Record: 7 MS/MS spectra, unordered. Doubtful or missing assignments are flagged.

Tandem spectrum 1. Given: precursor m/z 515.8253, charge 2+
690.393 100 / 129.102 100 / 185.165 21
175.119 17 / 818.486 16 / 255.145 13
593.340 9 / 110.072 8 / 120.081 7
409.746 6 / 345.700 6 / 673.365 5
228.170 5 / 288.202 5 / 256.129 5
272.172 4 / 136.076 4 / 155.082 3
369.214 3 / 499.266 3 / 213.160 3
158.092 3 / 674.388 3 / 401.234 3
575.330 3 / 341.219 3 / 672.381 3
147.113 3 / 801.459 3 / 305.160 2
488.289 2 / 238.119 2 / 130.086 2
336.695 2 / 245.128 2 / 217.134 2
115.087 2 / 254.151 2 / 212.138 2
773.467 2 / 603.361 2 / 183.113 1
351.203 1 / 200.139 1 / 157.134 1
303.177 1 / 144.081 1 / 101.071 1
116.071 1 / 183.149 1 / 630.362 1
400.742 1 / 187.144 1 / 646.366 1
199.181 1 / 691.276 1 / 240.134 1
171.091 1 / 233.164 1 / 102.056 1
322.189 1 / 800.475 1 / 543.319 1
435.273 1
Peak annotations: 175.119 = y1 +R, 322.189 = y2 +F, 435.273 = y3 +L, 593.340 = y5 +GT, 690.393 = y6 +P, 345.700 = y6 2+, 818.486 = y7 +K, 409.746 = y7 2+, 213.160 = b2 +LV, 158.092 = y1-NH3, 305.160 = y2-NH3, 575.330 = y5-H2O, 672.381 = y6-H2O, 673.365 = y6-NH3, 336.695 = y6-H2O 2+, 800.475 = y7-H2O, 801.459 = y7-NH3, 400.742 = y7-H2O 2+, 401.234 = y7-NH3 2+, 185.165 = a2, 155.082 = int PG, 228.170 = int VK, 238.119 = int PGT-H2O, 256.129 = int PGT, 369.214 = int PGTL, 120.081 = Imm-F
First choice: LVKPGTLFR - 99%

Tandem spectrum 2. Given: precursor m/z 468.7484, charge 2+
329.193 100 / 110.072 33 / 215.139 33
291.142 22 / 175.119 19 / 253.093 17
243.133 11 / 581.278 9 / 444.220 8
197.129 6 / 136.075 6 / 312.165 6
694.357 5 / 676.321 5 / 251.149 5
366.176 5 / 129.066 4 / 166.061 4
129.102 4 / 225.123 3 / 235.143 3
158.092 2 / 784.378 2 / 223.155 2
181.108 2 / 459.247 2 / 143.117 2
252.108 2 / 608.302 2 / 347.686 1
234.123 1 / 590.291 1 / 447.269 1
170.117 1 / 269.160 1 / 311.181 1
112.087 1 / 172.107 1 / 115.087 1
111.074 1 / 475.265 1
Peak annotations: 175.119 = y1 +R, 329.193 = y3 +PG, 444.220 = y4 +D, 581.278 = y5 +H, 291.142 = y5 2+, 694.357 = y6 +I, 347.686 = y6 2+, 243.133 = b2 +EI, 608.302 = b5 +IHD, 158.092 = y1-NH3, 311.181 = y3-H2O, 312.165 = y3-NH3, 225.123 = b2-H2O, 475.265 = b4-H2O, 590.291 = b5-H2O, 215.139 = a2, 223.155 = int IH-CO, 251.149 = int IH, 253.093 = int HD, 366.176 = int IHD, 110.072 = Imm-H, 112.087 = Imm-R-NH3, 111.074 = Imm-H iso1
First choice: EIIHDPGR - 99%

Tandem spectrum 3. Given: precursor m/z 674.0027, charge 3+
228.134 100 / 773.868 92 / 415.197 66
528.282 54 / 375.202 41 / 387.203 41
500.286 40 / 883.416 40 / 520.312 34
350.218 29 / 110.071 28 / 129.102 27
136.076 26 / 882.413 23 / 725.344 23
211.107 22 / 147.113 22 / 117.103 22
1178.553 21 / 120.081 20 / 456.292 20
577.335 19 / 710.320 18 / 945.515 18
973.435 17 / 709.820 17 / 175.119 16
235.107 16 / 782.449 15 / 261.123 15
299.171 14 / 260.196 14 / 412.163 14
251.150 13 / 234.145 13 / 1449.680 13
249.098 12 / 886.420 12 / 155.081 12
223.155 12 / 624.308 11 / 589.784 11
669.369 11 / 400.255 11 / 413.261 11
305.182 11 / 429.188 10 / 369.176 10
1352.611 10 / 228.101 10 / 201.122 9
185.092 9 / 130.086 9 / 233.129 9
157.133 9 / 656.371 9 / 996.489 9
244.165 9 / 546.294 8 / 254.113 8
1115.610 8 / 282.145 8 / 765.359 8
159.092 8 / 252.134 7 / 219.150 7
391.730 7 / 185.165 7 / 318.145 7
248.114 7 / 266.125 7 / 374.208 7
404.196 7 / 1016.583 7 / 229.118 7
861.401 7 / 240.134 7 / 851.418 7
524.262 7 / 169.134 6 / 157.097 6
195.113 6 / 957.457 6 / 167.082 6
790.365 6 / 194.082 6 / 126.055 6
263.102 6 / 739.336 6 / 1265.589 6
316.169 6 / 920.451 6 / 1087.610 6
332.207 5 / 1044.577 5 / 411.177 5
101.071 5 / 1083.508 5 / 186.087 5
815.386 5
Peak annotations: 147.113 = y1 +K, 404.196 = y3 +PC(+57.02), 851.418 = y6 +QYR, 1178.553 = y9 +PTE, 589.784 = y9 2+, 1265.589 = y10 +S, 1449.680 = y12 +PS, 725.344 = y12 2+, 773.868 = y13 2+ +P, 228.134 = b2 +VQ, 375.202 = b3 +F, 129.102 = y1-H2O, 130.086 = y1-NH3, 765.359 = y13-NH3 2+, 211.107 = b2-NH3, 282.145 = int PPS, 369.176 = int PPSS, 101.071 = Imm-Q, 120.081 = Imm-F, 136.076 = Imm-Y
First choice: VQFVPPSSPTEQYRPC(+57.02)K - 99%

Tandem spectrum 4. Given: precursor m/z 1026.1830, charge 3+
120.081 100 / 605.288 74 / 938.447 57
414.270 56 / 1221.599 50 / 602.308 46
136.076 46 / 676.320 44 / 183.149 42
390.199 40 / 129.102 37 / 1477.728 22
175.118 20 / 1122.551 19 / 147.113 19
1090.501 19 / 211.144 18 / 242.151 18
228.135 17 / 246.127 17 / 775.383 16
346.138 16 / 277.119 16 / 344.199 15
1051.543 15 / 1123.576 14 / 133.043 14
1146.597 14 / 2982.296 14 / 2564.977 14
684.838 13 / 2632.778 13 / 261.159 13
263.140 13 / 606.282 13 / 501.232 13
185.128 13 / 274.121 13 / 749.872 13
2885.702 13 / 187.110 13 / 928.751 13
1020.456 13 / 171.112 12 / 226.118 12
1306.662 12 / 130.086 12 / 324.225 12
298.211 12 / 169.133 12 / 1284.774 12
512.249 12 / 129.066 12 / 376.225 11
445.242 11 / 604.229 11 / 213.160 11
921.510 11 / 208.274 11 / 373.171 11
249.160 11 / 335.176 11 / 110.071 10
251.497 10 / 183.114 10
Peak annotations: 147.113 = y1 +K, 390.199 = y3 +NE, 605.288 = y5 +SQ, 676.320 = y6 +A, 775.383 = y7 +V, 938.447 = y8 +Y, 1051.543 = y9 +I, 1122.551 = y10 +A, 445.242 = b4, 1221.599 = b12, 129.102 = y1-H2O, 130.086 = y1-NH3, 373.171 = y3-NH3, 501.232 = y4-NH3, 1090.501 = b11-H2O, 169.133 = a2, 129.066 = int GA, 171.112 = int VA, 185.128 = int IA, 228.135 = int VGA, 246.127 = int C(+57.02)I-CO, 261.159 = int LF, 263.140 = int YV, 274.121 = int C(+57.02)I, 277.119 = int FE, 298.211 = int IAI, 120.081 = Imm-F, 133.043 = Imm-C(cam), 136.076 = Imm-Y
First choice: VPTFVGADGYTLFEC(+57.02)IAIAIYVASQNEK - 90%

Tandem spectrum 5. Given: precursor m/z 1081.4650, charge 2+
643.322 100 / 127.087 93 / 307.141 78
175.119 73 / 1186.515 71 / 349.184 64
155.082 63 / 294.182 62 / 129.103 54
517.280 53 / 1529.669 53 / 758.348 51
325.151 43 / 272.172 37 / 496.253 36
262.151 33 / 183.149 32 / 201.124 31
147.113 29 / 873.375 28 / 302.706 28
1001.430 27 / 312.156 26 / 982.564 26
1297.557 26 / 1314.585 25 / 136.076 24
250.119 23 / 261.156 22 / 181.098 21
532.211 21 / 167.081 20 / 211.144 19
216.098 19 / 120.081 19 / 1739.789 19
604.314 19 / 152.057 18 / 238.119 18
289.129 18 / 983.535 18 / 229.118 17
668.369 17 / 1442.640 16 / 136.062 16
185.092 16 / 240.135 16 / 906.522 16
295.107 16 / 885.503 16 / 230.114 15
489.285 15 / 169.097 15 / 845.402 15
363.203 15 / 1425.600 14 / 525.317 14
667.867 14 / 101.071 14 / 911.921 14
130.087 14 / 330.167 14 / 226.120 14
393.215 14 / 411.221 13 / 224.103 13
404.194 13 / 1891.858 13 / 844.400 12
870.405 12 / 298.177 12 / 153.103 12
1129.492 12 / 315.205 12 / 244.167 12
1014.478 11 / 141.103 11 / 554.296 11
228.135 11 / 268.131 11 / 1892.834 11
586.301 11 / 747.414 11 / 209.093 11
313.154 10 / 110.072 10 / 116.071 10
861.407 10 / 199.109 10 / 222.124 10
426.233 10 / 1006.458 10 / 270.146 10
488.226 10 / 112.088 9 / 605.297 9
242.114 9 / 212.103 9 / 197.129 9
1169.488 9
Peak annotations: 175.119 = y1 +R, 262.151 = y2 +S, 349.184 = y3 +S, 496.253 = y4 +F, 643.322 = y5 +F, 758.348 = y6 +D, 873.375 = y7 +D, 1001.430 = y8 +Q, 1129.492 = y9 +Q, 1186.515 = y10 +G, 1314.585 = y11 +Q, 1442.640 = y12 +Q, 1529.669 = y13 +S, 1739.789 = y15 +PL, 870.405 = y15 2+, 155.082 = b2 +GP, 242.114 = b3 +S, 1169.488 = y10-NH3, 1297.557 = y11-NH3, 1425.600 = y12-NH3, 861.407 = y15-H2O 2+, 911.921 = y16-H3PO4 2+, 224.103 = b3-H2O, 325.151 = b4-H3PO4, 127.087 = a2, 167.081 = int PS-H2O, 183.149 = int PL-CO, 185.092 = int PS, 201.124 = int LS, 211.144 = int PL, 216.098 = int SQ, 298.177 = int PLS, 426.233 = int PLSQ, 554.296 = int PLSQQ, 101.071 = Imm-Q, 112.088 = Imm-R-NH3, 120.081 = Imm-F
First choice: GPST(+79.97)PLSQQGQQDDFFSSR - 98%

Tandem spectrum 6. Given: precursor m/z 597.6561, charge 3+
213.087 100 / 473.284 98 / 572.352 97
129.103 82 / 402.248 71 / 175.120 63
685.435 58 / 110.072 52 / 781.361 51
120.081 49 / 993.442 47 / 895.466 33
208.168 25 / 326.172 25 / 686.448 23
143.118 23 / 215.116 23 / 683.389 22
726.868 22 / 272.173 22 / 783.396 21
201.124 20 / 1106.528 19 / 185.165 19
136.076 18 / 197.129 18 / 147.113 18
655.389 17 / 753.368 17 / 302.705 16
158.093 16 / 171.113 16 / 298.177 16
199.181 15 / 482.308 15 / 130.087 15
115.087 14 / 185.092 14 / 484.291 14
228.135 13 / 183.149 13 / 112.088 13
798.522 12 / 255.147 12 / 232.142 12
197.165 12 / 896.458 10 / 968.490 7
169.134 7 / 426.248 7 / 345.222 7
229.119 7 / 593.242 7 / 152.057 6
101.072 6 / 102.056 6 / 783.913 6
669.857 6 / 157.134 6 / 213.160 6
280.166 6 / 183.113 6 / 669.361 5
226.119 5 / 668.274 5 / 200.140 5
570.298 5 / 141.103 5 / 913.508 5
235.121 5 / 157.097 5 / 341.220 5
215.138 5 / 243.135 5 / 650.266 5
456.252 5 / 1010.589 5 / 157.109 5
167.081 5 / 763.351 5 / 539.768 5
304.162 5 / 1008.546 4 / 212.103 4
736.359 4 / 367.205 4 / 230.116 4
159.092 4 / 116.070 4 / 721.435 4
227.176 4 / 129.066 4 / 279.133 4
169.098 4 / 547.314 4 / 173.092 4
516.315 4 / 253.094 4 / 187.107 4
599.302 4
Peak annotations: 175.120 = y1 +R, 232.142 = y2 +G, 345.222 = y3 +I, 402.248 = y4 +G, 473.284 = y5 +A, 572.352 = y6 +V, 685.435 = y7 +L, 798.522 = y8 +I, 1010.589 = y10 +PD, 668.274 = b6, 781.361 = b7 +L, 993.442 = b9 +PD, 1106.528 = b10 +I, 157.109 = y1-H2O, 158.093 = y1-NH3, 215.116 = y2-NH3, 456.252 = y5-NH3, 426.248 = b4-H3PO4, 593.242 = b5-H2O, 570.298 = b6-H3PO4, 650.266 = b6-H2O, 683.389 = b7-H3PO4, 763.351 = b7-H2O, 895.466 = b9-H3PO4, 1008.546 = b10-H3PO4, 753.368 = a7, 101.072 = int AG-CO, 129.066 = int AG, 143.118 = int GL-CO, 171.113 = int GL, 183.113 = int LS-H2O, 185.092 = int PD-CO, 185.165 = int LV-CO, 199.181 = int IL-CO, 201.124 = int LS, 213.087 = int PD, 213.160 = int LV, 227.176 = int IL, 228.135 = int VAG, 229.119 = int DI, 326.172 = int LPD, 341.220 = int LVAG, 112.088 = Imm-R-NH3
First choice: SRS(+79.97)LSGLPDILVAGIGR - 70%; else S(+79.97)RSLSGLPDILVAGIGR - 20%; else SRSLS(+79.97)GLPDILVAGIGR - 5%
The peaks do not settle the modification site.

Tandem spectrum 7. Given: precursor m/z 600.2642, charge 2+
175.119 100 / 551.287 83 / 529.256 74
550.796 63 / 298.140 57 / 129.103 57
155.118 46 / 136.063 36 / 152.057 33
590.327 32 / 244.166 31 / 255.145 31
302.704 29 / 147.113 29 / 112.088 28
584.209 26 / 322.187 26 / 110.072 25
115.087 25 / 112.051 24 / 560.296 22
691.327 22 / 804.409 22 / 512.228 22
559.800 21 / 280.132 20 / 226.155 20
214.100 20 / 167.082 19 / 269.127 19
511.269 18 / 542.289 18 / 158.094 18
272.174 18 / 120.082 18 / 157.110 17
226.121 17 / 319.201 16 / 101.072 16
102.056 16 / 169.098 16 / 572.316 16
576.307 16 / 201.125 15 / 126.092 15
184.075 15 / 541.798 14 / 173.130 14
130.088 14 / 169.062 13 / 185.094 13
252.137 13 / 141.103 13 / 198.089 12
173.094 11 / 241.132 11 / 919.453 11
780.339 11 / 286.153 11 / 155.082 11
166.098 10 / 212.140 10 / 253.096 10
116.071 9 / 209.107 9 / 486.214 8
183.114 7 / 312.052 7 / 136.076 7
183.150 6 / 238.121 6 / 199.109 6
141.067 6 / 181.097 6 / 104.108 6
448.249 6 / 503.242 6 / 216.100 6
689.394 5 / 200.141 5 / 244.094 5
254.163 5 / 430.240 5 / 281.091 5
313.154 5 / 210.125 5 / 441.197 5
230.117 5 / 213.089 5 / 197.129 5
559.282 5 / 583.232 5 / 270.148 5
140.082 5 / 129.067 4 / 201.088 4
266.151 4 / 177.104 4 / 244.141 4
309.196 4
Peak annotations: 147.113 = y1 +K, 319.201 = y3 +TA, 448.249 = y4 +E, 576.307 = y5 +Q, 691.327 = y6 +D, 804.409 = y7 +L, 919.453 = y8 +D, 281.091 = b2 +S(+79.97)L, 129.103 = y1-H2O, 130.088 = y1-NH3, 200.141 = y2-H2O, 201.125 = y2-NH3, 430.240 = y4-H2O, 559.282 = y5-NH3, 183.114 = b2-H3PO4, 298.140 = b3-H3PO4, 253.096 = a2, 551.287 = prec-H3PO4 2+, 101.072 = Imm-Q, 102.056 = Imm-E
First choice: S(+79.97)LDLDQETAK - 90%

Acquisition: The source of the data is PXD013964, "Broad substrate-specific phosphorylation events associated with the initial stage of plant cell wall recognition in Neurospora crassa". Origin (species): Neurospora crassa. The enzyme used for digestion was trypsin. Acquisition was done on Q Exactive.